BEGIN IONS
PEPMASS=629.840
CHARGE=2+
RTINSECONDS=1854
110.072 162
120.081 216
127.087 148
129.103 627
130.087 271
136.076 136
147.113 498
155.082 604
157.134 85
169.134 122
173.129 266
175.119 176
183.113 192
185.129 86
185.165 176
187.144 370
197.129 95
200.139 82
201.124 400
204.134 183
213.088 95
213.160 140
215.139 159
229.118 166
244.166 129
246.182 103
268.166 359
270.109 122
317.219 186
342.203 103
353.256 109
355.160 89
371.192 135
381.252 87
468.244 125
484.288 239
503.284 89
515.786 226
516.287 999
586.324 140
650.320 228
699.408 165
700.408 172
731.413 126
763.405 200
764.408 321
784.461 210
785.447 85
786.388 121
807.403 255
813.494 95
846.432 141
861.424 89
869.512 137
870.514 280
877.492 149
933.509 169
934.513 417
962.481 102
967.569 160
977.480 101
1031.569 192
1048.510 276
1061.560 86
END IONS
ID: LDPGLIM[Oxidation]EQVK (confidence 99%)
Elemental formula: C55H95N13O18S
Calculated monoisotopic mass: 1257.6639 Da
Explained intensity: 26%
Bonds covered: 7 of 10
Protein match: Mitochondrial import inner membrane translocase subunit Tim13 (TIMM13, Q9Y5L4)
Organism: Homo sapiens
Observed mass: 1257.665 Da
Order not fixed by the main ion series: L1-D2, G4-L5, E8-Q9
Matched peaks: 147.113 y1, 246.182 y2, 503.284 y4, 650.320 y5, 763.405 y6, 933.509 y8, 515.786 y9(2+), 229.118 b2, 129.103 y1-H2O, 130.087 y1-NH3, 586.324 y5-CH4SO, 699.408 y6-CH4SO, 869.512 y8-CH4SO, 201.124 a2

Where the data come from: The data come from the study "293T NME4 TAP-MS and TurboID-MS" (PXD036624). Material from Homo sapiens was analysed. Sample details: strain: HEK293T; material: cells; treatment: bait: NME4. The protease here was trypsin. The instrument was Q Exactive HF, and the fragmentation method was HCD.